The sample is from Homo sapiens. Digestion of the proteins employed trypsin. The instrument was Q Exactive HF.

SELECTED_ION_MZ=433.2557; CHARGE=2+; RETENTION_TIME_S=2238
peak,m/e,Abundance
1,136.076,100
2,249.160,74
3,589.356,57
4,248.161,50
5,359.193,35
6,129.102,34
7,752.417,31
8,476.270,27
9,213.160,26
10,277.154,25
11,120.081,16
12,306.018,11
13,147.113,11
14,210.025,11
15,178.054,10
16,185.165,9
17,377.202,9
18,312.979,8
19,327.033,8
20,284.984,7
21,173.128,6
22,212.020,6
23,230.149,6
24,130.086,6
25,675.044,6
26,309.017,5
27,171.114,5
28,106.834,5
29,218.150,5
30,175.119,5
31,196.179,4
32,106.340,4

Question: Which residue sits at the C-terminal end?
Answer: Lysine, symbol K.

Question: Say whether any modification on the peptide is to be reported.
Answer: No, none to report.

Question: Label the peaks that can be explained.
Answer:
ion	m/z
y1-18	129.102
y1-17	130.086
imm. Y	136.076
y1	147.113
internal-LV-28	185.165
internal-LV	213.160
y2-18	230.149
y2	248.161
a2	249.160
b2	277.154
y3-18	359.193
y3	377.202
y4	476.270
y5	589.356
y6	752.417

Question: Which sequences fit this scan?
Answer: IYLVETK (prob. 99%)

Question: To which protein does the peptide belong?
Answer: Low-density lipoprotein receptor-related protein 2 (LRP2, P98164), residues 481 to 487.

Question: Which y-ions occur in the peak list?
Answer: y1, y2, y3, y4, y5 and y6.

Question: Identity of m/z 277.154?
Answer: The signal at m/z 277.154 corresponds to b2, namely the first 2 residues (IY), charge 1+.

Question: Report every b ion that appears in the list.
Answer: b2.